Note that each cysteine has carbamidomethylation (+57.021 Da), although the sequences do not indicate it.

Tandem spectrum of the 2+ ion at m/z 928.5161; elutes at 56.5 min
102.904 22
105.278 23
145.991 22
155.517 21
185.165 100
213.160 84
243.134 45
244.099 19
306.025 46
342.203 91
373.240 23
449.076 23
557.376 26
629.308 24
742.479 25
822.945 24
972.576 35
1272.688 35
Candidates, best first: {"VIELENWTEGKGLIVR": "90%"}
Elemental formula: C84H138N22O25; Calculated monoisotopic mass: 1855.0203 Da; Error: -1.5 ppm; Explained intensity: 64%; Cleavages seen: 6 of 15; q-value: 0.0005; Species: Homo sapiens
Fragment matches:
m/z 185.17: a(2)
m/z 213.16: b(2)
m/z 243.13: IE internal
m/z 342.20: b(3)
m/z 557.38: y(5)
m/z 742.48: y(7)
m/z 972.58: y(9)
m/z 1272.69: y(11)

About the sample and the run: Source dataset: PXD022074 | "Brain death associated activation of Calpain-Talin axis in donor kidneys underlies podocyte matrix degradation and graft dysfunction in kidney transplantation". The sample was prepared from Homo sapiens. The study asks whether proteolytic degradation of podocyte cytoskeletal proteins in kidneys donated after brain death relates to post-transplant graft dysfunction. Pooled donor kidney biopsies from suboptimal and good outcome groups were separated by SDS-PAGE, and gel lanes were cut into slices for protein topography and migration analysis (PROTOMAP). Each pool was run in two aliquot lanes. Experimental condition: run type: fraction series; material: kidney cortex biopsy, pooled; fraction: gel slice 17. The peptides come from proteins digested with trypsin. Instrument: Q Exactive HF.